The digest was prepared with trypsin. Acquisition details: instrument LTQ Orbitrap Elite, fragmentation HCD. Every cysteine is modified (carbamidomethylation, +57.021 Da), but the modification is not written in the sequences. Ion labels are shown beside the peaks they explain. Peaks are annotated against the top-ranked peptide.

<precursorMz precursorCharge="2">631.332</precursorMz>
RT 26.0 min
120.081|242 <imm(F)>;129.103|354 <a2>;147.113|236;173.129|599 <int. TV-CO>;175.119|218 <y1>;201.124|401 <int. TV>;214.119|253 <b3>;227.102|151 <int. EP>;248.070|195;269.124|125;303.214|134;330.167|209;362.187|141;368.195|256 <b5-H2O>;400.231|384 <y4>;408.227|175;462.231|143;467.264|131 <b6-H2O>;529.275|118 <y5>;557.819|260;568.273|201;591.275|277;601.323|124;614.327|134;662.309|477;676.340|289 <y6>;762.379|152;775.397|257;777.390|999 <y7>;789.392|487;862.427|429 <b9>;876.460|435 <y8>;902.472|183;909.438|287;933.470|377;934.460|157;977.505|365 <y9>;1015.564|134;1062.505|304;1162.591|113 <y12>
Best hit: VGGATVTFEPGAR
Reliability: confident
Runners-up: n/a
Mods: none; Elemental formula: C55H88N16O18; Monoisotopic mass: 1260.6463 Da; Intensity explained: 53%; Cleavages seen: 9 of 12; Stretches of unproven order: P10-A12